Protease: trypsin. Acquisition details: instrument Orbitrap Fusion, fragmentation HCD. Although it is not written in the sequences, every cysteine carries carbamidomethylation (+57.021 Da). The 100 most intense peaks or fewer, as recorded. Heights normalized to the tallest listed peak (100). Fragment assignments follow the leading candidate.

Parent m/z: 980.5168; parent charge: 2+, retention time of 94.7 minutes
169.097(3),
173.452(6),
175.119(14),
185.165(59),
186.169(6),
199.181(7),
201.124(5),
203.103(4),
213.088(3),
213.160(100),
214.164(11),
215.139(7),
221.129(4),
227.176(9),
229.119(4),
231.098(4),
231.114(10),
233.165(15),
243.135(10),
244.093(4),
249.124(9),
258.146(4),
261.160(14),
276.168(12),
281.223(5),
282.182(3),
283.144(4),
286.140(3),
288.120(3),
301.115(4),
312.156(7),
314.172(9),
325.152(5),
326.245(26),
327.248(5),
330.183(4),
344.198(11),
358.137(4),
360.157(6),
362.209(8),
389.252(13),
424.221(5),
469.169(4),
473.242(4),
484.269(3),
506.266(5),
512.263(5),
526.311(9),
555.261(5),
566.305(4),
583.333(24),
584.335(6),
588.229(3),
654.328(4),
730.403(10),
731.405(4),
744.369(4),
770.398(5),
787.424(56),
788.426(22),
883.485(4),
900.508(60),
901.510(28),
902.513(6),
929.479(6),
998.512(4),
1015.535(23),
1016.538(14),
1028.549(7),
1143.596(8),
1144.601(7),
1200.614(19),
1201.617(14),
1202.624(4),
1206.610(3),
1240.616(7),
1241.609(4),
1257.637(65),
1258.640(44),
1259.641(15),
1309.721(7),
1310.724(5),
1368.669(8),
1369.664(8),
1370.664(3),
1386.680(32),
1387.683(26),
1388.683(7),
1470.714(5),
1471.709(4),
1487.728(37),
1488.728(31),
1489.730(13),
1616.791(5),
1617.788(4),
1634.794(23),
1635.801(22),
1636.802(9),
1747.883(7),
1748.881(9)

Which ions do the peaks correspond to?
175.119 is y1 | 185.165 is a2 | 186.169 is a2 13C | 199.181 is internal-II-CO | 201.124 is internal-DI-CO | 203.103 is internal-TE-CO | 213.088 is internal-TE-H2O | 213.160 is b2 | 214.164 is b2 13C | 215.139 is internal-LT | 221.129 is internal-FT-CO | 227.176 is internal-II | 229.119 is internal-DI | 231.098 is internal-TE | 231.114 is internal-FT-H2O | 233.165 is internal-IF-CO | 244.093 is internal-QD | 249.124 is internal-FT | 261.160 is internal-IF | 276.168 is y2 | 286.140 is internal-DIG | 288.120 is internal-TEG | 301.115 is internal-GQD | 326.245 is b3 | 327.248 is b3 13C | 344.198 is internal-IFT-H2O | 358.137 is internal-GGQD | 362.209 is internal-IFT | 389.252 is y3 | 526.311 is y4 | 566.305 is y5-NH3 | 583.333 is y5 | 584.335 is y5 13C | 730.403 is y6 | 731.405 is y6 13C | 744.369 is y14++ | 770.398 is y7-NH3 | 787.424 is y7 | 788.426 is y7 13C | 883.485 is y8-NH3 | 900.508 is y8 | 901.510 is y8 13C | 902.513 is y8 13C2 | 998.512 is y9-NH3 | 1015.535 is y9 | 1016.538 is y9 13C | 1143.596 is y10 | 1144.601 is y10 13C | 1200.614 is y11 | 1201.617 is y11 13C | 1202.624 is y11 13C2 | 1240.616 is y12-NH3 | 1241.609 is y12-NH3 13C | 1257.637 is y12 | 1258.640 is y12 13C | 1259.641 is y12 13C2 | 1368.669 is y13-H2O | 1369.664 is y13-H2O 13C | 1370.664 is y13-H2O 13C2 | 1386.680 is y13 | 1387.683 is y13 13C | 1388.683 is y13 13C2 | 1470.714 is y14-NH3 | 1471.709 is y14-NH3 13C | 1487.728 is y14 | 1488.728 is y14 13C | 1489.730 is y14 13C2 | 1616.791 is y15-H2O | 1617.788 is y15-H2O 13C | 1634.794 is y15 | 1635.801 is y15 13C | 1636.802 is y15 13C2 | 1747.883 is y16 | 1748.881 is y16 13C

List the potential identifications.
VIIFTEGGQDIGFGHLTR
Conf.: 0.99

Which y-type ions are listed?
y1, y2, y3, y4, y5, y6, y7, y8, y9, y10, y11, y12, y13, y14, y15 and y16.

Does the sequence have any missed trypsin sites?
No missed cleavages.